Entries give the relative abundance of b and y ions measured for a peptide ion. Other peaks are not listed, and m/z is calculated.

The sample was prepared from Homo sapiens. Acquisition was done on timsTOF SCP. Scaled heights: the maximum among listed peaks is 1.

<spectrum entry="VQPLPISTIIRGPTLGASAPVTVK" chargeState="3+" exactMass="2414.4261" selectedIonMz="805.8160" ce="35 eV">
<mz>228.134 325.187 438.271 829.478 989.588 1094.657</mz>
<h>0.65 0.72 0.35 0.17 0.65 1.00</h>
<assignment>"b2" "b3" "b4" "y9" "y20(2+)" "y22(2+)"</assignment>
</spectrum>

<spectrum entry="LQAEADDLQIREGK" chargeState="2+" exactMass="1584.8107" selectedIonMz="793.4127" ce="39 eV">
<mz>242.150 313.187 442.230 489.278 730.421 743.321 843.505 856.405 958.532 1273.638</mz>
<h>0.87 1.00 0.75 0.87 0.19 0.96 0.72 0.44 0.75 0.85</h>
<assignment>"b2" "b3" "b4" "y4" "y6" "b7" "y7" "b8" "y8" "y11"</assignment>
</spectrum>

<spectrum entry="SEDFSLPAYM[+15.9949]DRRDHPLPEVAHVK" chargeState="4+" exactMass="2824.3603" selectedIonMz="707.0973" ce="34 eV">
<mz>217.082 332.109 383.240 390.224 479.177 563.822 566.209 679.293 779.441 989.578 1126.637 1222.071</mz>
<h>0.83 1.00 0.59 0.76 0.76 0.82 0.81 0.69 0.60 0.21 0.34 0.07</h>
<assignment>"b2" "b3" "y3" "y7(2+)" "b4" "y10(2+)" "b5" "b6" "y7" "y9" "y10" "b21(2+)"</assignment>
</spectrum>

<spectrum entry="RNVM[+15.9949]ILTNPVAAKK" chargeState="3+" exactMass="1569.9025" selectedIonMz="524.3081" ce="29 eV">
<mz>275.208 307.205 370.220 516.350 517.255 613.340 613.403 630.339 743.423 828.494 844.471 941.578 958.514</mz>
<h>0.54 0.55 0.34 0.33 1.00 0.45 0.26 0.12 0.34 0.43 0.42 0.57 0.55</h>
<assignment>"y2" "y6(2+)" "b3" "y5" "b4" "b11(2+)" "y6" "b5" "b6" "y8" "b7" "y9" "b8"</assignment>
</spectrum>

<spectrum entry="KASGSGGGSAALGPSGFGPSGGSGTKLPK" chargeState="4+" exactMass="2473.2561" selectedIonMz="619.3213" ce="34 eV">
<mz>244.166 301.648 345.164 357.250 416.201 422.748 431.225 485.345 543.301 586.392 602.289 616.835 688.862 689.321 737.388 760.358 765.899 787.467 831.396 844.489 931.521 944.480 965.505 1001.501 1028.573</mz>
<h>0.37 0.65 0.49 0.60 0.37 0.80 0.59 0.34 0.73 0.16 0.58 0.65 1.00 0.45 0.52 0.93 0.66 0.47 0.62 0.63 0.65 0.47 0.43 0.12 0.56</h>
<assignment>"y2" "b8(2+)" "b9(2+)" "y3" "b11(2+)" "y9(2+)" "b5" "y4" "y12(2+)" "y5" "b8" "y13(2+)" "y15(2+)" "b9" "y16(2+)" "b10" "y17(2+)" "y8" "b11" "y9" "y10" "b12" "y22(2+)" "b13" "y11"</assignment>
</spectrum>

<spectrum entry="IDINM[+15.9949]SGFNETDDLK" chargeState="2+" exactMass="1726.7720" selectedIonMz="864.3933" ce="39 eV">
<mz>260.197 375.224 456.245 490.251 603.281 690.313 720.341 834.384 1008.445</mz>
<h>0.95 0.82 0.77 0.45 1.00 0.53 0.41 0.28 0.71</h>
<assignment>"y2" "y3" "b4" "y4" "b5" "b6" "y6" "y7" "b9"</assignment>
</spectrum>

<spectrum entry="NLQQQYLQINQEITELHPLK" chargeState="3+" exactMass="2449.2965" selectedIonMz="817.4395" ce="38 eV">
<mz>356.193 357.250 419.245 484.251 494.309 540.308 607.393 612.310 661.359 717.901 736.435 775.373 781.930 837.483 838.473 888.457 920.004 950.567 984.033 1016.516 1048.063 1079.609 1129.600 1152.603</mz>
<h>0.54 0.28 0.92 0.33 0.53 0.87 0.62 0.46 0.66 0.58 0.65 0.33 0.64 0.56 1.00 0.26 0.68 0.83 0.66 0.32 0.73 0.40 0.13 0.27</h>
<assignment>"b3" "y3" "y7(2+)" "b4" "y4" "y9(2+)" "y5" "b5" "y11(2+)" "y12(2+)" "y6" "b6" "y13(2+)" "y7" "y14(2+)" "b7" "y15(2+)" "y8" "y16(2+)" "b8" "y17(2+)" "y9" "b9" "b19(2+)"</assignment>
</spectrum>

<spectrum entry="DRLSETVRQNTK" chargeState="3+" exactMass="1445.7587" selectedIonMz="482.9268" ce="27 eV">
<mz>272.135 351.674 362.203 385.219 423.743 472.251 479.259 531.781 543.289 588.323 600.310 601.294 646.363 650.834 702.342 801.410 846.479</mz>
<h>0.22 0.44 0.30 0.11 0.49 0.26 0.37 0.52 0.36 0.38 1.00 0.08 0.12 0.32 0.43 0.33 0.30</h>
<assignment>"b2" "b6(2+)" "y3" "b3" "y7(2+)" "b4" "b8(2+)" "y9(2+)" "b9(2+)" "y10(2+)" "b10(2+)" "b5" "y5" "b11(2+)" "b6" "b7" "y7"</assignment>
</spectrum>

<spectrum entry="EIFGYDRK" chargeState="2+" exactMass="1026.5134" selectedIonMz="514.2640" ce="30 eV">
<mz>303.214 418.241 447.224 581.304 638.326 725.314 785.394 898.478</mz>
<h>0.61 0.78 0.35 0.39 1.00 0.43 0.49 0.42</h>
<assignment>"y2" "y3" "b4" "y4" "y5" "b6" "y6" "y7"</assignment>
</spectrum>

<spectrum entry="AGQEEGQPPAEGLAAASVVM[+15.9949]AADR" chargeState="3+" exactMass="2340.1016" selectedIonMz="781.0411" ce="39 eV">
<mz>290.146 339.666 361.183 386.167 389.200 468.234 515.210 539.271 572.231 579.255 678.324 700.290 772.891 777.392 797.342 821.417 864.424 935.461 965.432 1006.499 1077.536 1094.475 1151.496</mz>
<h>0.18 0.61 0.61 0.75 0.57 0.78 0.20 0.31 0.57 0.29 1.00 0.95 0.50 0.66 0.38 0.59 0.19 0.43 0.86 0.44 0.50 0.14 0.55</h>
<assignment>"y2" "y6(2+)" "y3" "b4" "y7(2+)" "y9(2+)" "b5" "y11(2+)" "b6" "y5" "y6" "b7" "y16(2+)" "y7" "b8" "y17(2+)" "y8" "y9" "b10" "y10" "y11" "b11" "b12"</assignment>
</spectrum>

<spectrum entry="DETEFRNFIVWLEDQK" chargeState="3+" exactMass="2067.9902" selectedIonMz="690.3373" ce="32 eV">
<mz>390.198 409.706 446.693 475.167 519.241 520.228 632.325 724.388 797.922 818.404 862.444 892.380 917.473 1039.448 1152.532 1251.600</mz>
<h>0.51 0.30 0.55 1.00 0.45 0.81 0.37 0.57 0.87 0.47 0.38 0.52 0.60 0.39 0.39 0.68</h>
<assignment>"y3" "y6(2+)" "b7(2+)" "b4" "y4" "b8(2+)" "y5" "y11(2+)" "y12(2+)" "y6" "y13(2+)" "b7" "y7" "b8" "b9" "b10"</assignment>
</spectrum>

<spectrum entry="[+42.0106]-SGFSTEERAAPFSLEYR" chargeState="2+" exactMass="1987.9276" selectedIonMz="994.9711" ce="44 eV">
<mz>338.182 522.219 580.309 911.462 936.406 1078.480</mz>
<h>0.62 0.55 1.00 0.56 0.40 0.42</h>
<assignment>"y2" "b5" "y4" "y7" "b8" "b10"</assignment>
</spectrum>

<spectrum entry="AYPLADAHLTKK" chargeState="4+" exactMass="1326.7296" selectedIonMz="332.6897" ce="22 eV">
<mz>275.208 313.703 332.160 442.253 489.340 626.398 697.436 812.462 883.500</mz>
<h>0.64 0.32 0.85 0.90 0.51 0.42 0.73 1.00 0.29</h>
<assignment>"y2" "y5(2+)" "b3" "y8(2+)" "y4" "y5" "y6" "y7" "y8"</assignment>
</spectrum>